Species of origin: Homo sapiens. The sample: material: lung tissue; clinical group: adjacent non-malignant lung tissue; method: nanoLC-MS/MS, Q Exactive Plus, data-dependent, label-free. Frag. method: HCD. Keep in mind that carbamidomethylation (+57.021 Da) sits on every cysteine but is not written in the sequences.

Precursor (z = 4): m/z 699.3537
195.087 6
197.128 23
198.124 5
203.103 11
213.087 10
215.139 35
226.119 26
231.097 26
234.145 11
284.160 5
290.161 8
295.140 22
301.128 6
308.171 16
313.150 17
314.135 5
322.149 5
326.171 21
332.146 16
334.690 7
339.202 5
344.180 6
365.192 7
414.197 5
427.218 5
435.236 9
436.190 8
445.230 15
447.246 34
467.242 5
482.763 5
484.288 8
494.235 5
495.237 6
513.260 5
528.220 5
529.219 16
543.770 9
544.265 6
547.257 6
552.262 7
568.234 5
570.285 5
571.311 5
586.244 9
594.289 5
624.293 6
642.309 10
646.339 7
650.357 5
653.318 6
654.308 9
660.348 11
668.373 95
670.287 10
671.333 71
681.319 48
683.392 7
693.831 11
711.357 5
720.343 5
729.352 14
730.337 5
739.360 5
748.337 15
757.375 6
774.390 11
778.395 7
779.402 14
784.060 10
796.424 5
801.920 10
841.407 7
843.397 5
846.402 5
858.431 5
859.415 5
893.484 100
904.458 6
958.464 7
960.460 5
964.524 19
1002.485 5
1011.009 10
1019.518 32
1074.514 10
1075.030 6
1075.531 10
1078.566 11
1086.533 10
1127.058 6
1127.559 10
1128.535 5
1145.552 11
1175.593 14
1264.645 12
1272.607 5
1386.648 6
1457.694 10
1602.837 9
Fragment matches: y2 (234.15); y4 (484.29); y6 (668.37); y6^2+ (334.69); y7 (796.42); y8 (893.48); y8^2+ (447.25); y9 (964.52); y9^2+ (482.76); y10 (1078.57); y11 (1264.65); y14 (1602.84); y14^2+ (801.92); y18^2+ (1019.52); y20^2+ (1127.06); y21^2+ (1175.59); y21^3+ (784.06); b2 (215.14); b3 (344.18); b4 (445.23); b7 (757.38); y6-H2O (650.36); y7-NH3 (779.40); y18-NH3^2+ (1011.01); y19-NH3^2+ (1075.03); b2-H2O (197.13); b3-H2O (326.17); b4-H2O (427.22); b7-H2O (739.36); internal-QP-CO (198.12); internal-TE-CO (203.10); internal-TE-H2O (213.09); internal-QP (226.12); internal-TE (231.10); internal-PSQ-H2O (295.14); internal-WN (301.13); internal-PSQ (313.15); internal-TET-H2O (314.14); internal-SHP (322.15); internal-TET (332.15); internal-PIQ (339.20); internal-TPSQ (414.20); internal-SHPI (435.24); internal-PNSH (436.19); internal-PQPSHI (660.35); y19-NH3^2+ isotope (1075.53); y20^2+ isotope (1127.56)
Top hit: ITETPSQPNSHPIQWNAPQPSHISK
Est. probability: 0.99
Lower-ranked matches: none
Mods: none
Precursor error: +0.8 ppm
Matched intensity: 60%
Protein: Fibronectin (FN1, P02751)
Residues: 616-640
Organism: Homo sapiens
Neutral mass: 2793.386 Da
Stretches of unproven order: I1-T2, S6-Q7, P8-H11, P12-Q14, P20-S21, H22-I23, S24-K25